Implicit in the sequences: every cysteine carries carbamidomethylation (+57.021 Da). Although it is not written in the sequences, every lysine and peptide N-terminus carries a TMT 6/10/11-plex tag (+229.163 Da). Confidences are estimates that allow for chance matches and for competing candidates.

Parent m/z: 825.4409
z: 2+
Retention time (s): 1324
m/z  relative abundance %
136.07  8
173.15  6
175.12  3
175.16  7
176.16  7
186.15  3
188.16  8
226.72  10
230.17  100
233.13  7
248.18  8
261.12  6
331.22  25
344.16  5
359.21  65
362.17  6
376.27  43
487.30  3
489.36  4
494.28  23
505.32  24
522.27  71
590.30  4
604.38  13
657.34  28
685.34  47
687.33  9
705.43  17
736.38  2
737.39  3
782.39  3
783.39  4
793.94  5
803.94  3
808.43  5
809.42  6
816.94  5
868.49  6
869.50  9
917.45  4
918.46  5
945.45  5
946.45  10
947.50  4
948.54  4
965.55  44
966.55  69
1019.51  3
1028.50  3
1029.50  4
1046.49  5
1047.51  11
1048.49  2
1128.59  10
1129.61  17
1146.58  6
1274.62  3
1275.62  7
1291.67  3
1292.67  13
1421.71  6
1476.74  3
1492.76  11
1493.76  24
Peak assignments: {"376.27": "y1", "505.32": "y2", "604.38": "y3", "705.43": "y4", "868.49": "y5", "965.55": "y6", "1291.67": "y8", "359.21": "b1", "522.27": "b2", "685.34": "b3", "782.39": "b4", "945.45": "b5", "1046.49": "b6", "487.30": "y2-H2O", "331.22": "a1", "494.28": "a2", "657.34": "a3", "917.45": "a5", "233.13": "int(YP-CO)", "261.12": "int(YP)", "344.16": "int(PYT-H2O)", "362.17": "int(PYT)", "136.07": "imm Y", "230.17": "cleaved tag"}
Candidates, best first:
#1 EYYPYTVEK (99%)
PTMs: only the fixed ones
Monoisotopic mass: 1648.8754 Da
Mass error: -5.0 ppm
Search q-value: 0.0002
From protein: Outer envelope pore protein 16-3, chloroplastic/mitochondrial (OEP163, O48528)
Protein positions: 145-153

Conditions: Derived from Arabidopsis thaliana. Recorded for this sample: material: whole seedlings. Digestion: trypsin. Instrument = Q Exactive; fragmentation = HCD.